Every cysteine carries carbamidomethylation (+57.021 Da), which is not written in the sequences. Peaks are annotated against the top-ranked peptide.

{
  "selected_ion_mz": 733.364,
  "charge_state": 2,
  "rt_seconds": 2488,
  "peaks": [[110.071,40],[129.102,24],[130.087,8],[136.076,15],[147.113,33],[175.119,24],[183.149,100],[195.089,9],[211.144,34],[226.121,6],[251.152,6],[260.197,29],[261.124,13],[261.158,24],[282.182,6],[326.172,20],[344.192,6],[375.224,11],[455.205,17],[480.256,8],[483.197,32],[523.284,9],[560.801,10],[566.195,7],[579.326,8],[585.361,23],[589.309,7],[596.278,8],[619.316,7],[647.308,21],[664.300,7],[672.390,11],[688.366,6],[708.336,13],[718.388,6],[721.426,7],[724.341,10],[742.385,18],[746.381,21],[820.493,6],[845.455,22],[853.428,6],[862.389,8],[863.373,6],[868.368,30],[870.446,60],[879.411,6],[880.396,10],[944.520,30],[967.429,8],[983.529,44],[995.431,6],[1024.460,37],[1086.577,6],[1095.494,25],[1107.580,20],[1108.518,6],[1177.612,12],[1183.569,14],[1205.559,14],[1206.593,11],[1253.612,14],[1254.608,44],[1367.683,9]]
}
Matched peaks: 175.119 [y1], 480.256 [y4], 579.326 [y5], 742.385 [y6], 870.446 [y7], 983.529 [y8], 560.801 [y9²⁺], 1177.612 [y10], 589.309 [y10²⁺], 483.197 [b4], 596.278 [b5], 724.341 [b6], 853.428 [y7-NH3], 261.124 [a2], 455.205 [a4], 110.071 [imm(H)], 136.076 [imm(Y)]
Leading candidate: [Delta:H(2)C(2)]-DFGHIQYVAAYR
Estimated confidence: more likely than not, 75%
Next best: none
Precursor neutral mass: 1464.713 Da

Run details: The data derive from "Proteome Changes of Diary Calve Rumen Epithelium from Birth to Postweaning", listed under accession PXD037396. organism=Bos taurus. Protease: trypsin. Fragment spectra were generated by HCD and measured on Q Exactive HF.